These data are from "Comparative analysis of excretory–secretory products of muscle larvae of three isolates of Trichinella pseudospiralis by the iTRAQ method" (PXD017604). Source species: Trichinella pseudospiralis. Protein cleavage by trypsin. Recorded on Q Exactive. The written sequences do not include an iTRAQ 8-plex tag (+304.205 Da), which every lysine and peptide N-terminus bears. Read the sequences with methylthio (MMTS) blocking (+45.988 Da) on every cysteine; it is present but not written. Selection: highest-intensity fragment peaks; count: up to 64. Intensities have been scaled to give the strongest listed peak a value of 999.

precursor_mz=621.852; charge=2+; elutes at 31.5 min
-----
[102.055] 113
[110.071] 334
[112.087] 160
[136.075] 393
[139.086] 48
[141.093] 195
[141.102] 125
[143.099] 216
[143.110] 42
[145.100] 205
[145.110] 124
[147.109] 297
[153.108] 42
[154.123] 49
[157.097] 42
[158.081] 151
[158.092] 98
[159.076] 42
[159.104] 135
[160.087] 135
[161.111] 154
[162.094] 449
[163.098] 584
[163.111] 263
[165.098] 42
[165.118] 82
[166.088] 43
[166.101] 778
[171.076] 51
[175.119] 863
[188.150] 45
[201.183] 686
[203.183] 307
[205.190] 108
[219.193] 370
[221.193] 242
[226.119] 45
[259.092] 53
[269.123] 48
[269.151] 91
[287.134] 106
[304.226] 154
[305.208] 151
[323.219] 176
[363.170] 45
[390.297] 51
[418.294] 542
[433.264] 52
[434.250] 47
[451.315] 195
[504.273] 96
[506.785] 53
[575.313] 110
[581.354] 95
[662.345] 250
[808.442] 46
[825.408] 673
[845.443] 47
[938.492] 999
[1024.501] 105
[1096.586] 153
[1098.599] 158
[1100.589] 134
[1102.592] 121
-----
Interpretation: LYSASLER
Confidence in the match: 0.98
Modified residues: only the fixed ones | Chemical formula: C48[13C]7H91N14[15N]O17 | Bonds covered: 5 of 7 | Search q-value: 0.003 | Protein match: Rab GDP dissociation inhibitor (Gdi1, A0A0V1EPL0) | Location: 224-231 | Neutral mass: 1241.689 Da
Matched peaks: 175.119 (y1); 825.408 (y7); 418.294 (b1); 136.075 (Imm-Y); 662.345 (y6); 112.087 (Imm-R-NH3); 102.055 (Imm-E); 575.313 (y5); 287.134 (y2-NH3); 158.092 (y1-NH3); 504.273 (y4); 581.354 (b2); 390.297 (a1); 808.442 (b5-H2O)